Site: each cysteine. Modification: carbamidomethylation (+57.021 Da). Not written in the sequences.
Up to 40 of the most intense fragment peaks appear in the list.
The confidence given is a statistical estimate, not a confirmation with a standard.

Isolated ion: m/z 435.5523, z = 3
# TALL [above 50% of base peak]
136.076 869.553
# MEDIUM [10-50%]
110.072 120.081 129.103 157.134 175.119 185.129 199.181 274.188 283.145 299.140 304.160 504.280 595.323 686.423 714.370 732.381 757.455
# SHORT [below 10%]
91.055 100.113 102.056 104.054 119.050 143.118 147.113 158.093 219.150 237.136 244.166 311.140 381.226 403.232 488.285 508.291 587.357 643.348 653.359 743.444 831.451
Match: YYFVHSYAVR - 99%
Calculated monoisotopic mass: 1303.6350 Da
Error: +0.1 ppm
Share of listed intensity explained: 56%
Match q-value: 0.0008
Neutral mass: 1303.635 Da
Stretches of unproven order: Y1-F3, Y7-A8
Assignments: 175.12 is y1; 274.19 is y2; 508.29 is y4; 595.32 is y5; 732.38 is y6; 831.45 is y7; 158.09 is y1-NH3; 714.37 is y6-H2O; 299.14 is a2; 237.14 is int VH; 283.15 is int YF-CO; 311.14 is int YF; 110.07 is immonium H; 120.08 is immonium F; 136.08 is immonium Y

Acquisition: Biological source: Streptomyces rimosus subsp. rimosus. Experimental condition: material: cells. Digestion was done with trypsin. For these measurements the instrument was Q Exactive HF. These are deconvoluted peaks, so an ion of higher charge, the precursor included, can appear at its 1+ m/z.